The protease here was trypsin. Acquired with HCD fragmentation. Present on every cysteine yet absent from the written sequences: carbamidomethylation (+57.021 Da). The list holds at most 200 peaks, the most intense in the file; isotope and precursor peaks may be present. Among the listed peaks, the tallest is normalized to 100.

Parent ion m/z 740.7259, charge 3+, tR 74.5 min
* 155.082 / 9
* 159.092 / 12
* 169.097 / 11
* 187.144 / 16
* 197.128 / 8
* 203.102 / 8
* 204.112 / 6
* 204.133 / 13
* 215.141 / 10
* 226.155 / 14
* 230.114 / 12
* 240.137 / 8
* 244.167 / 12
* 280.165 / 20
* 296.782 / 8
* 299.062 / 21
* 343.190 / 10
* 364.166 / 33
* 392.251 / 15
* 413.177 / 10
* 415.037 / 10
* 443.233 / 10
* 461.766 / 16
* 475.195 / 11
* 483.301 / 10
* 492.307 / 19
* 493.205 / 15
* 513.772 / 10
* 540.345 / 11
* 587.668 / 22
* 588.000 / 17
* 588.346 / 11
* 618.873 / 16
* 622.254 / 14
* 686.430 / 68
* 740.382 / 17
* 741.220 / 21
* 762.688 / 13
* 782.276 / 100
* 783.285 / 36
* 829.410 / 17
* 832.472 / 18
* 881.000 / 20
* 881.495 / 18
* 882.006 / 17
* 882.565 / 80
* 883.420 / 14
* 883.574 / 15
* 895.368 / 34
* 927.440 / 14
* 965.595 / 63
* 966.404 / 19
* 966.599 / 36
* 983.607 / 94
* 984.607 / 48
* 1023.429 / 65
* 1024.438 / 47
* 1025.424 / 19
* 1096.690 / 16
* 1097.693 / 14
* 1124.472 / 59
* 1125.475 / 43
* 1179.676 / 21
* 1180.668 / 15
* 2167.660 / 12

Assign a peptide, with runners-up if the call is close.
GIVRIFPVTITGAICEECGK (confidence 99%)

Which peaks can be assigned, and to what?
782.276 [y6], 983.607 [b9], 882.565 [b8], 686.430 [b6], 1023.429 [y9], 965.595 [b9-H2O], 1124.472 [y10], 984.607 [b9 13C], 1024.438 [y9 13C], 1125.475 [y10 13C], 966.599 [b9-H2O 13C], 783.285 [y6 13C], 895.368 [y7], 364.166 [y3], 492.307 [b9 2+], 966.404 [y8], 187.144 [internal TI-CO], 618.873 [b12-H2O 2+], 1096.690 [b10], 883.574 [b8 13C], 493.205 [y4], 392.251 [b7 2+], 622.254 [y5], 1097.693 [b10 13C], 204.133 [y2], 230.114 [internal TGA], 475.195 [y4-H2O], 540.345 [b10-NH3 2+], 483.301 [b9-H2O 2+], 215.141 [internal TI], 197.128 [internal PV]

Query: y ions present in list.
y2, y3, y4, y5, y6, y7, y8, y9 and y10.